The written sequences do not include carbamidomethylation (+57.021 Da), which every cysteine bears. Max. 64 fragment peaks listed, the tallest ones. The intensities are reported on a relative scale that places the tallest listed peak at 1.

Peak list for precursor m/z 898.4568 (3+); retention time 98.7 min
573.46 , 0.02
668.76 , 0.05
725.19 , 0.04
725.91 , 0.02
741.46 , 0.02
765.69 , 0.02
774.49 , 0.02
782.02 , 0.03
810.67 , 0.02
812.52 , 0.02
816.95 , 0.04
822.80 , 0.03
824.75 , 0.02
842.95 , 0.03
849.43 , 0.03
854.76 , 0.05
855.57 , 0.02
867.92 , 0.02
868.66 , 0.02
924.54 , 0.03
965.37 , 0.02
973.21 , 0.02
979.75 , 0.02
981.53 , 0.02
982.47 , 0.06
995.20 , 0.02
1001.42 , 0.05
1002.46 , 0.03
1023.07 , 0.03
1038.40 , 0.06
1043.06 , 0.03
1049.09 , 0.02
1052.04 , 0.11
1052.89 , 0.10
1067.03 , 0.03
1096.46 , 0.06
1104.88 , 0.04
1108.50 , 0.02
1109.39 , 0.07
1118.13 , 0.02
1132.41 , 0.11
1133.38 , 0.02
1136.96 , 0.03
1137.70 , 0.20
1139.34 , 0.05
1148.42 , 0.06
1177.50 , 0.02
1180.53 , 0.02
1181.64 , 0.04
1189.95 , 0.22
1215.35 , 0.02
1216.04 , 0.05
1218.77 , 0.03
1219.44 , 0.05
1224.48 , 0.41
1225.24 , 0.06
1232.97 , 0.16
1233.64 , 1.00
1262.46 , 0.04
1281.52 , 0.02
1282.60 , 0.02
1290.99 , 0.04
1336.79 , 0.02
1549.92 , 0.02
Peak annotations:
1224.48,b23-H2O^2 or b23-NH3^2
1189.95,b22^2
1232.97,b23^2
1052.04,y19^2
1132.41,b21^2
1096.46,y10
1001.42,y18^2
924.54,b17^2
1218.77,y22^2
867.92,b16^2
Call: LGSYGLTNYTQTKAVHINLGMDSPI
Confidence: confident
Modified residues: none; Calculated mass: 2692.3531 Da; Precursor mass error: -1.7 ppm; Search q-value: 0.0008; Protein: Putative aldehyde dehydrogenase-like protein C9E9.09c (SPAC9E9.09c, O14293); Protein positions: 479-503

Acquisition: Source organism: Schizosaccharomyces pombe OY26. Experimental condition: strain: oy26; material: whole cell lysate; extract: in-gel digest with GluC. The digesting enzyme was Glu-C. Acquisition: CID on LTQ Orbitrap Elite. Fragment tolerance: 0.5 m/z.